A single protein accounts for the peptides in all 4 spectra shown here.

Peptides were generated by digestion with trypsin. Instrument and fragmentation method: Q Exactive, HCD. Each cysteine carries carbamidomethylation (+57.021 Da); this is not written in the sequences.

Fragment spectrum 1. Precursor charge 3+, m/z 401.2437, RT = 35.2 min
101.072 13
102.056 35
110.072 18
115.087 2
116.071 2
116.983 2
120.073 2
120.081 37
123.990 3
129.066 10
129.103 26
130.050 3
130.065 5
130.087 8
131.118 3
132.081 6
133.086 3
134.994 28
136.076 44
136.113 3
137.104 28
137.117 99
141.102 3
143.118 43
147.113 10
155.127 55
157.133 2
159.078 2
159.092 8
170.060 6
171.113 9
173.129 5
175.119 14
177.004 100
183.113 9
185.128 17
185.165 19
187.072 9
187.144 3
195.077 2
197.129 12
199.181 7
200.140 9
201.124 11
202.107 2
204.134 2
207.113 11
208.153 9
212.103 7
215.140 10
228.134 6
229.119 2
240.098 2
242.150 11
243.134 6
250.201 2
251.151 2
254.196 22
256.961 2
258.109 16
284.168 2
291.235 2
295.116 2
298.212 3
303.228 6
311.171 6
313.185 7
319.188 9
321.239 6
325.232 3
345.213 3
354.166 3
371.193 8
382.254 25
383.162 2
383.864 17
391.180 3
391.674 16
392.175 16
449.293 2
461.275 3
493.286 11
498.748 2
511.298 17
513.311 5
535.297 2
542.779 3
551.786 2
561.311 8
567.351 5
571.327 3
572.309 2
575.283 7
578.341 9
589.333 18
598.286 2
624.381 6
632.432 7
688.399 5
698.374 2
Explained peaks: 101.072 [Q immonium]; 102.056 [E immonium]; 137.117 [y1-H2O]; 155.127 [y1]; 208.153 [b2]; 254.196 [y2]; 303.228 [b3-H2O]; 321.239 [b3]; 325.232 [y3]; 382.254 [y4]; 449.293 [b4]; 493.286 [y5-H2O]; 511.298 [y5]; 561.311 [b5-NH3]; 578.341 [b5]; 624.381 [y6]
Top hit: AK(+8)LQELEGAVK(+8) (confidence 99%)

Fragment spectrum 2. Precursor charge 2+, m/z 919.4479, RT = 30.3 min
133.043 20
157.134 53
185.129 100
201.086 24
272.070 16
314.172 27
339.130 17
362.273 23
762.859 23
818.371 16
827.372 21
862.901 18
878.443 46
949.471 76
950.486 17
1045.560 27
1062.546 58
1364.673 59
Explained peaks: 133.043 [C(cam) immonium]; 157.134 [a2]; 185.129 [b2]; 201.086 [int AE]; 314.172 [b3]; 362.273 [y3]; 762.859 [y13++]; 818.371 [y14-H2O++]; 827.372 [y14++]; 862.901 [y15++]; 878.443 [y7]; 949.471 [y8]; 1062.546 [y9]; 1364.673 [y12]
Top hit: IAECSSQLAEEEEK(+8)AK(+8) (confidence 99%)

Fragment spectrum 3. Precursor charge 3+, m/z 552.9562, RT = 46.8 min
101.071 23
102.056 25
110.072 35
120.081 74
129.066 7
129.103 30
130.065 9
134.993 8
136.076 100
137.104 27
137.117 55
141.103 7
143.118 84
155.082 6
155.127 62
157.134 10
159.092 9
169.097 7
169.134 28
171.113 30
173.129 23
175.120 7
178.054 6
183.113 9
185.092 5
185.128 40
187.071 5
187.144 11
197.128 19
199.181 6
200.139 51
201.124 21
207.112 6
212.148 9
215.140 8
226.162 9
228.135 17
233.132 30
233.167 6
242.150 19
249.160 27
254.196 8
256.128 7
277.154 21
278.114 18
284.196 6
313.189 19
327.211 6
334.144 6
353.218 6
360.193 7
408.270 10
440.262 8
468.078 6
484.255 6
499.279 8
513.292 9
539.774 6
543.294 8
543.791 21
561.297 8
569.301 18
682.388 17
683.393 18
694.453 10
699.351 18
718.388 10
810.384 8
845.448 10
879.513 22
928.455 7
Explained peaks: 101.071 [Q immonium]; 136.076 [Y immonium]; 137.117 [y1-H2O]; 143.118 [a2]; 155.127 [y1]; 159.092 [W immonium]; 171.113 [b2]; 226.162 [y2]; 284.196 [b3]; 327.211 [y3]; 513.292 [y4]; 539.774 [y10-H2O++]; 543.294 [b5-H2O]; 561.297 [b5]; 699.351 [y6]; 810.384 [y7-NH3]; 928.455 [y8]
Top hit: AVIYNPATQADWTAK(+8) (confidence 99%)

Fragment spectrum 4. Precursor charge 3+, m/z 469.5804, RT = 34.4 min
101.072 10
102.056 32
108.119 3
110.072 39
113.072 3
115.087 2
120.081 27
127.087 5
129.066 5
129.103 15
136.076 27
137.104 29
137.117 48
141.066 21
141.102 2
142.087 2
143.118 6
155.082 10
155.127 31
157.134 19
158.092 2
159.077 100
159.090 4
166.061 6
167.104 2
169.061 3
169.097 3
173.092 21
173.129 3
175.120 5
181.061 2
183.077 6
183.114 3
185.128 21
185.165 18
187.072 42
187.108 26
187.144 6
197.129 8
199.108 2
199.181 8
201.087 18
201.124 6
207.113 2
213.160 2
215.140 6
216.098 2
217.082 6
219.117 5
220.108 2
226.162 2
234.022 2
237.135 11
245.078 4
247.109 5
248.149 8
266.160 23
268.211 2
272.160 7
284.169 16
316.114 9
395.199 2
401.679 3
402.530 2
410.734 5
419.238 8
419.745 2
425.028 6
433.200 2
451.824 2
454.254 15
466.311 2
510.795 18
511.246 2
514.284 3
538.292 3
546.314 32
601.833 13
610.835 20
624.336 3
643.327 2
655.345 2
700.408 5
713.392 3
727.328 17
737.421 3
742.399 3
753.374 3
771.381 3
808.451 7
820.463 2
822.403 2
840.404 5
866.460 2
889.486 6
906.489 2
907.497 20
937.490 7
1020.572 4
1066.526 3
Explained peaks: 101.072 [Q immonium]; 102.056 [E immonium]; 137.117 [y1-H2O]; 155.127 [y1]; 159.077 [a2]; 169.061 [b2-H2O]; 187.072 [b2]; 207.113 [y3++]; 266.160 [y2-H2O]; 272.160 [int ALS]; 284.169 [y2]; 316.114 [b3]; 395.199 [y3-H2O]; 410.734 [y6++]; 454.254 [y7++]; 510.795 [y8++]; 546.314 [y9++]; 601.833 [y10-H2O++]; 610.835 [y10++]; 820.463 [y6]; 889.486 [y7-H2O]; 907.497 [y7]; 1020.572 [y8]
Top hit: DAEALSQR(+10)LEEK(+8) (confidence 99%)

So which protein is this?
Myosin-10 (MYH10, P35580, Homo sapiens).